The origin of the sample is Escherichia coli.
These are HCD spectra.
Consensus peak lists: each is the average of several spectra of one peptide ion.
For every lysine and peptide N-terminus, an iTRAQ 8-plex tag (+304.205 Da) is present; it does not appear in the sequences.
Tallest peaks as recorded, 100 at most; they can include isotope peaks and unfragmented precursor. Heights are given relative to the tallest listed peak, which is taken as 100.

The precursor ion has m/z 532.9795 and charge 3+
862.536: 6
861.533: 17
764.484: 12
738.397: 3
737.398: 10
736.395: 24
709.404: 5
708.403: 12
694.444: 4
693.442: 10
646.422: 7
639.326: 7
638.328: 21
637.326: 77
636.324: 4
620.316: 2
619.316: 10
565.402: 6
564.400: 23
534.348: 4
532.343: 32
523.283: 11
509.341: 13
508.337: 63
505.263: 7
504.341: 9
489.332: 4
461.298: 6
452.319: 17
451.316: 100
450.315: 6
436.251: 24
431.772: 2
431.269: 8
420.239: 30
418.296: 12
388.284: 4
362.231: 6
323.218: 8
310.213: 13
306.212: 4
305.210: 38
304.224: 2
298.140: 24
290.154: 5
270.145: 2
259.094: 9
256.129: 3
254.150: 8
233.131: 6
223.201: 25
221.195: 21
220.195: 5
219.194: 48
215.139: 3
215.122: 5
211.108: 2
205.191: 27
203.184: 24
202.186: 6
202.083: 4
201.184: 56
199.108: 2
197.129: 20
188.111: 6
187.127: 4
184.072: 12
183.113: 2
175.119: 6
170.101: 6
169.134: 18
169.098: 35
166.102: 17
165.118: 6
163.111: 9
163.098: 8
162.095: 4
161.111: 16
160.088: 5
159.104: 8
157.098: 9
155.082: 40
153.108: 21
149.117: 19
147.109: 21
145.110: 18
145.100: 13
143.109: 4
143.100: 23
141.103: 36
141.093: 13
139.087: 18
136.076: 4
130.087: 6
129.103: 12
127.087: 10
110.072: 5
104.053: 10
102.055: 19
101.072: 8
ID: MSNVPAELK
P(correct): 0.99
Mods: only the fixed ones
Theoretical neutral mass: 1595.9166 Da
Cleavages seen: 8 of 8
Protein: Glycine cleavage system H protein (gcvH, P0A6T9)
Position in protein: 1-9
Order not shown by the fragments: none
Fragment matches:
451.316: y1
564.400: y2
693.442: y3
764.484: y4
861.533: y5
431.269: y5(2+)
436.251: b1
523.283: b2
637.326: b3
736.395: b4
619.316: b3-18
708.403: a4
298.140: PAE internal
102.055: E immonium
104.053: M immonium
305.210: tag ion
306.212: tag ion M+1
431.772: y5(2+) M+1
452.319: y1 M+1
565.402: y2 M+1
620.316: b3-18 M+1
638.328: b3 M+1
639.326: b3 M+2
694.444: y3 M+1
709.404: a4 M+1
737.398: b4 M+1
738.397: b4 M+2
862.536: y5 M+1